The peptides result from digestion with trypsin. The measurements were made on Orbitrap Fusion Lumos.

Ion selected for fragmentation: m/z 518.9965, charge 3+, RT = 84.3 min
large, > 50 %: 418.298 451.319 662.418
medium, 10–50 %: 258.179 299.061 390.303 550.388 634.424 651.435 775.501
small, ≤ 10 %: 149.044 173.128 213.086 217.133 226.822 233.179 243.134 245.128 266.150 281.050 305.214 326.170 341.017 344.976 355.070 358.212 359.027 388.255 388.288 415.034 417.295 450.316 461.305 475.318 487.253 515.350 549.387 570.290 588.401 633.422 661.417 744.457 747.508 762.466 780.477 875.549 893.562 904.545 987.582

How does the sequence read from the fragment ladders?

The neutral mass calculated from the precursor m/z 518.9965 and charge 3+ is 1553.968 Da.

y ladder from the C-terminus, baseline water + proton = 19.018:
y1 451.319: +432.301 = K(+304.21)
y2 550.388: +99.069 = V
y3 651.435: +101.047 = T
y4 780.477: +129.042 = E
y5 893.562: +113.085 = L/I
The gap from the last y ion to the whole peptide (MH+) is 661.41, which corresponds to a gap, not read here

b ions: N-terminus first, starting mass one proton (1.007):
b1 418.298: +417.291 = L/I with the terminal +304.21
b2 515.350: +97.052 = P
b3 662.418: +147.068 = F
b4 775.501: +113.083 = L/I
b5 904.545: +129.044 = E
Gap from the last b ion to MH+ - H2O: 632.42 = a gap, not read here

The peptide in the match is [+304.2071]-IPFIETVK[+304.2071], at 1553.968 Da by calculation. Telling L from I takes more than these masses.

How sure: 99%
Peaks accounted for: int PF-CO (217.133), int IE (243.134), int PF (245.128), whole tag (305.214), int PFI (358.212), a1 (390.303), b1 (418.298), y1 (451.319), int PFIE (487.253), b2 (515.350), y2 (550.388), y3-H2O (633.422), a3 (634.424), y3 (651.435), b3 (662.418), a4 (747.508), y4-H2O (762.466), b4 (775.501), y4 (780.477), y5-H2O (875.549), y5 (893.562), b5 (904.545), b6-H2O (987.582)